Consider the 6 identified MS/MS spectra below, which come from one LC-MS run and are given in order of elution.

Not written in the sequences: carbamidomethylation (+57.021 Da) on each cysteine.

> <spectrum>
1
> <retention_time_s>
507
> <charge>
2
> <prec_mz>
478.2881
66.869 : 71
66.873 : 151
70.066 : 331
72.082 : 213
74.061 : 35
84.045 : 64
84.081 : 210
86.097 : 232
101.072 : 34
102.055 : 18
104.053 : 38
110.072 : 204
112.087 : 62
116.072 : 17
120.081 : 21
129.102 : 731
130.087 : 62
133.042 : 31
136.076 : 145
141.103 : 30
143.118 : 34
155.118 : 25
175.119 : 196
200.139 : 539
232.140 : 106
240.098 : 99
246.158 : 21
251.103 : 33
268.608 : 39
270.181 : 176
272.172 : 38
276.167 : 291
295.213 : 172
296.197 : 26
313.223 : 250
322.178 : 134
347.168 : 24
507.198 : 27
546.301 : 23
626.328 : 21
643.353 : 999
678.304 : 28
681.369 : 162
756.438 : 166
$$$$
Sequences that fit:
* AKIPAQTAR	99%
Formula: C41H74N14O12 | Error: +0.6 ppm | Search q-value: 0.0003 | From protein: General secretion pathway protein E, N-terminal domain protein (MXAN_4667, Q1D3E0)
Fragment assignments: imm. P 70.066, imm. T 74.061, imm. Q-17 84.045, imm. K-17 84.081, imm. L/I 86.097, imm. Q 101.072, imm. R-17 112.087, y1 175.119, b2 200.139, y2 246.158, b3-18 295.213, b3-17 296.197, b3 313.223, y6^2 322.178, y5 546.301, y6-17 626.328, y6 643.353, y7 756.438

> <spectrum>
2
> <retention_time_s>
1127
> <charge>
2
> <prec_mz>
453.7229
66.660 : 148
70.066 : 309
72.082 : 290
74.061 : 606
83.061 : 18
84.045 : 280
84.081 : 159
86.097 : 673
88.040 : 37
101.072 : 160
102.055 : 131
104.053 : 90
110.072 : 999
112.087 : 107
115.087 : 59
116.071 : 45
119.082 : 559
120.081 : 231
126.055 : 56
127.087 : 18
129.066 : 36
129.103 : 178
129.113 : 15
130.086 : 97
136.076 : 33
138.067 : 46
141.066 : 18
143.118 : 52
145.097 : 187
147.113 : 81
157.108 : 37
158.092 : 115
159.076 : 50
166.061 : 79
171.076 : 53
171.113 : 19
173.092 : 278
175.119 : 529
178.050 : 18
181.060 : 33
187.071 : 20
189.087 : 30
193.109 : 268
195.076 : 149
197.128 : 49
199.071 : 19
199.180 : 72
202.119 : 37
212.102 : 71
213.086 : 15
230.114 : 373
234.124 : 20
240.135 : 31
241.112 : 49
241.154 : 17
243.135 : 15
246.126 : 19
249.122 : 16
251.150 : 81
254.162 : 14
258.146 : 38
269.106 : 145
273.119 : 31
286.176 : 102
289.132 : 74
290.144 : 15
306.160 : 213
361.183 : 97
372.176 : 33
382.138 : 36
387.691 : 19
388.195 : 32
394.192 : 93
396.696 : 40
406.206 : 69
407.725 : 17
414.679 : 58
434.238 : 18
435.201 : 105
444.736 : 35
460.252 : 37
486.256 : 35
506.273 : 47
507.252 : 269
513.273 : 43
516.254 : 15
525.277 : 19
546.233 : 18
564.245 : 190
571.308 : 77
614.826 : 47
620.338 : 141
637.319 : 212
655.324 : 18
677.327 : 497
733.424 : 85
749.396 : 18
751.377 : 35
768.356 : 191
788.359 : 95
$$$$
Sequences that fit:
* TQLEEMR	99%
Formula: C36H63N11O14S | Error: +3.9 ppm | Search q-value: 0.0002 | From protein: ATP synthase subunit delta (atpH, Q1CWT4)
Fragment assignments: a1 74.061, imm. E-18 84.045, imm. L/I 86.097, imm. Q 101.072, imm. E 102.055, imm. M 104.053, imm. R-17 112.087, imm. R 129.113, y1-18 157.108, y1-17 158.092, y1 175.119, a2 202.119, b2-18 212.102, b2-17 213.086, b2 230.114, y2-17 289.132, y2 306.160, int LEE 372.176, y6-18^2 394.192, y3 435.201, y4-18 546.233, y4 564.245, y5 677.327, y6-17 788.359
Looks chimeric with: TALITGSSR (2+, m/z 453.26): b2 173.092, b3 286.176, y4 406.206, y5 507.252, y6 620.338, y7 733.424

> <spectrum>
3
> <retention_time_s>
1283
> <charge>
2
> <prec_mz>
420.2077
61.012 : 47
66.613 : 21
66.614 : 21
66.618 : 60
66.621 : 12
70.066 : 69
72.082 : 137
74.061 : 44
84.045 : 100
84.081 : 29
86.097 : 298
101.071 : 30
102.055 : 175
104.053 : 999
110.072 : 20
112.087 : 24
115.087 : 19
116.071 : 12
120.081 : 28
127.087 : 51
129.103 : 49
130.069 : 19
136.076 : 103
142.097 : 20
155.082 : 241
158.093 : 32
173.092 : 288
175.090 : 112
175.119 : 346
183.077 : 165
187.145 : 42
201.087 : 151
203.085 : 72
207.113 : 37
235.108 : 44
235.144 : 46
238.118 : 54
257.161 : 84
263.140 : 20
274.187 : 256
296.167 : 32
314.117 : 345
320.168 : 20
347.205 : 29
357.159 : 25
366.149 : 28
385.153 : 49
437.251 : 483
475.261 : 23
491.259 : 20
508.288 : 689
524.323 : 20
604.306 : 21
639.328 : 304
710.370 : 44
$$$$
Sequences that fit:
* EAMAYVR	99%
Formula: C36H58N10O11S | Error: +0.1 ppm | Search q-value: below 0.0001 | From protein: 2-oxoisovalerate dehydrogenase subunit alpha (MXAN_4564, Q1D3P1)
Fragment assignments: imm. V 72.082, imm. E-18 84.045, a1 102.055, imm. M 104.053, imm. R-17 112.087, imm. Y 136.076, y1-17 158.093, a2 173.092, int AM-28 175.090, y1 175.119, b2-18 183.077, b2 201.087, int AM 203.085, int AY-28 207.113, int AY 235.108, int YV-28 235.144, y2-17 257.161, int YV 263.140, y2 274.187, b3-18 314.117, y5^2 320.168, int MAY 366.149, b4-18 385.153, y3 437.251, y4-17 491.259, y4 508.288, y5 639.328, y6 710.370

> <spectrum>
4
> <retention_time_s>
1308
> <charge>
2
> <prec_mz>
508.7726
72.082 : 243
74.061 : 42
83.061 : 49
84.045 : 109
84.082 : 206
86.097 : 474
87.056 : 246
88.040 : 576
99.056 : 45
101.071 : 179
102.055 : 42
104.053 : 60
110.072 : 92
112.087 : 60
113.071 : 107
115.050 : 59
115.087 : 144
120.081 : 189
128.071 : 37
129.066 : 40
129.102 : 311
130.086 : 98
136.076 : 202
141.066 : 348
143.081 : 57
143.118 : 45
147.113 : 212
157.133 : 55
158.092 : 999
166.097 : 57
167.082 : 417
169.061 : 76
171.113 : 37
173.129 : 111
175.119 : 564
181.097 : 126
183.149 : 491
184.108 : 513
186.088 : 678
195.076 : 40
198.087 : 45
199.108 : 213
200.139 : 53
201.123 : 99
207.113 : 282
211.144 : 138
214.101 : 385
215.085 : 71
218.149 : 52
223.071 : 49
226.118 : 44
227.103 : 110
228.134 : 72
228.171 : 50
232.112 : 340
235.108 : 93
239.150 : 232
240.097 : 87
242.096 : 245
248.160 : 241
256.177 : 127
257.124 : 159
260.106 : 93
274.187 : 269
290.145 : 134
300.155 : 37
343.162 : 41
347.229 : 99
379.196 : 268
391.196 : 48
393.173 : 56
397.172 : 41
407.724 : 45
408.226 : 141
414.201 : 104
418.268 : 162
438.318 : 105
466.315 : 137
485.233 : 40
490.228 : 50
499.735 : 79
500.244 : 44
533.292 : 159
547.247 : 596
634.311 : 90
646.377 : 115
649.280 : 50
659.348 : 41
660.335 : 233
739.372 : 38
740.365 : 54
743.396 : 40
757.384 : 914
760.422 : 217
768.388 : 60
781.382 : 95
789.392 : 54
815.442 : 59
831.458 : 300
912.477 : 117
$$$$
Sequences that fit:
* NAANLDAVTK	99%
Formula: C42H73N13O16 | Error: +0.8 ppm | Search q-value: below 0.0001 | From protein: Oxidoreductase, short-chain dehydrogenase/reductase family (MXAN_6631, Q1CXX4)
Fragment assignments: imm. V 72.082, imm. T 74.061, imm. K-17 84.082, imm. L/I 86.097, a1 87.056, imm. D 88.040, y1-18 129.102, y1-17 130.086, y1 147.113, a2 158.092, b2-17 169.061, b2 186.088, b3-17 240.097, y2 248.160, b3 257.124, int LDA 300.155, int NLD 343.162, y3 347.229, int ANLD 414.201, y4 418.268, y5 533.292, y6 646.377, y7-17 743.396, y7 760.422, y8 831.458

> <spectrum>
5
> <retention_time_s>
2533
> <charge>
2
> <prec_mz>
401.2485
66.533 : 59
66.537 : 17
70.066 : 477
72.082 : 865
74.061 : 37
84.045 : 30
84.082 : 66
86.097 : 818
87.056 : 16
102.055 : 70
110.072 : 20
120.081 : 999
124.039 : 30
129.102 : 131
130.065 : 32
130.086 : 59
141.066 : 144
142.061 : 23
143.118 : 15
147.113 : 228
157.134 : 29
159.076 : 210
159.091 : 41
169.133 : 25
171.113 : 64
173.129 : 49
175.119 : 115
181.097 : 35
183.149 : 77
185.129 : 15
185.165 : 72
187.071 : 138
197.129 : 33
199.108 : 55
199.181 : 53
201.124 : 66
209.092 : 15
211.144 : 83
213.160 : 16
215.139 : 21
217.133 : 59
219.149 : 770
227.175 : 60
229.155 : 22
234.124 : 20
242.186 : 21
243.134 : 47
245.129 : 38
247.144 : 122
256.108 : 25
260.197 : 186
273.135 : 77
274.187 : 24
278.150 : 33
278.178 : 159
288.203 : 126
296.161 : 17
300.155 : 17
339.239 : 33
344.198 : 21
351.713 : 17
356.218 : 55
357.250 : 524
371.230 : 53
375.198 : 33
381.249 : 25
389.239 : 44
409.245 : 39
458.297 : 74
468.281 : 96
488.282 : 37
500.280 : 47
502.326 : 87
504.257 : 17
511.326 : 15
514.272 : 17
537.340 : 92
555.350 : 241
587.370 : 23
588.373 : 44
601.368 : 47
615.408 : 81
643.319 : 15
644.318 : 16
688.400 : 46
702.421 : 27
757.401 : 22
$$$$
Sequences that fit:
* VFPTPLK	99%
Formula: C40H64N8O9 | Error: +3.5 ppm | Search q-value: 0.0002 | From protein: Beta-ketoacyl synthase family protein (MXAN_5868, Q1D018)
Fragment assignments: imm. P 70.066, imm. V 72.082, imm. T 74.061, imm. K-17 84.082, imm. L/I 86.097, imm. F 120.081, y1-18 129.102, y1-17 130.086, y1 147.113, int PT-28 171.113, int PT-18 181.097, int PL-28 183.149, int PT 199.108, int PL 211.144, int FP-28 217.133, a2 219.149, y2-18 242.186, int FP 245.129, b2 247.144, y2 260.197, int PTP-18 278.150, y5^2 278.178, int PTP 296.161, y3-18 339.239, b3 344.198, y6^2 351.713, y3 357.250, int PTPL 409.245, y4 458.297, y5-18 537.340, y5 555.350, y6 702.421
Looks chimeric with: GEILELK (2+, m/z 401.24): b2 187.071, b3 300.155, y3 389.239, y4 502.326, y5 615.408

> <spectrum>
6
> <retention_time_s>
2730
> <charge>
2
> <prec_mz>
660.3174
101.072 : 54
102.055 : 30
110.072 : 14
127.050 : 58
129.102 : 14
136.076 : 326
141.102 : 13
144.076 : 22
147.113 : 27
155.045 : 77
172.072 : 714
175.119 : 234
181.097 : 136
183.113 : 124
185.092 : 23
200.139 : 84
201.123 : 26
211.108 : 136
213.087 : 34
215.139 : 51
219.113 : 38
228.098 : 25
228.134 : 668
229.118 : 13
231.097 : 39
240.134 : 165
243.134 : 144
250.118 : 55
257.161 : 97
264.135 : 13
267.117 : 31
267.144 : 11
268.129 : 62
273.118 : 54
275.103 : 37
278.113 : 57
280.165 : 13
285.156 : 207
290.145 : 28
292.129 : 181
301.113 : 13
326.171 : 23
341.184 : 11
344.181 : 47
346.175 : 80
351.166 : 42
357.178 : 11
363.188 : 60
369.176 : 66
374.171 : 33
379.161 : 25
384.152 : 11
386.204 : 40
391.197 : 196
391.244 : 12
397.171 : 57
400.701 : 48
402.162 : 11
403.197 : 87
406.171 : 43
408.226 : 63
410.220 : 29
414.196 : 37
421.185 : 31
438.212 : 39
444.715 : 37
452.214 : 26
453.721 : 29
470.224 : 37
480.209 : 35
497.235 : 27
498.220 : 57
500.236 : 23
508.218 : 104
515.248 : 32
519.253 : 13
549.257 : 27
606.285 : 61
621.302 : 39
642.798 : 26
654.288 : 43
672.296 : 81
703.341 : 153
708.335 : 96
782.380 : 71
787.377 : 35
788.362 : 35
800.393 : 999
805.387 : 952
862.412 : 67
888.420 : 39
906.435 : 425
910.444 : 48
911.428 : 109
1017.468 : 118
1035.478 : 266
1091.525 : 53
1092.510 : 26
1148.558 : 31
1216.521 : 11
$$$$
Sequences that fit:
* GNLETPSLSMDR	99%
Formula: C53H90N16O21S | Error: +1.2 ppm | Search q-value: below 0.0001 | From protein: Cell shape determination protein CcmA (MXAN_7475, Q1CVJ5)
Fragment assignments: imm. E 102.055, a2 144.076, b2-17 155.045, b2 172.072, y1 175.119, int SL-18 183.113, int PS 185.092, int NL-28 200.139, int SL 201.123, int ET-18 213.087, int LE-28 215.139, int NL 228.134, int ET 231.097, int LE 243.134, a3 257.161, b3-18 267.144, b3-17 268.129, y2-17 273.118, b3 285.156, y2 290.145, int LET-18 326.171, int LET 344.181, int NLE 357.178, a4 386.204, b4-17 397.171, y7^2 403.197, b4 414.196, y3 421.185, y8-18^2 444.715, y8^2 453.721, b5-18 497.235, b5-17 498.220, y4 508.218, b5 515.248, y5 621.302, y6 708.335, y7-18 787.377, y7-17 788.362, y7 805.387, y8-18 888.420, y8 906.435, y9-18 1017.468, y9 1035.478, y10 1148.558

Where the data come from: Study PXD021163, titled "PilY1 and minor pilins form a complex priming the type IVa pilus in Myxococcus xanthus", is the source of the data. Organism: Myxococcus xanthus DK 1622. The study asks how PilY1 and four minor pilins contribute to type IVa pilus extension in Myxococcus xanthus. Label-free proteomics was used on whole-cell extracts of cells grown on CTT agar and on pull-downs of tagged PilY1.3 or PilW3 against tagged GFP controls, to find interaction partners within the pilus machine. The digesting enzyme was trypsin. Spectra were acquired on Q Exactive.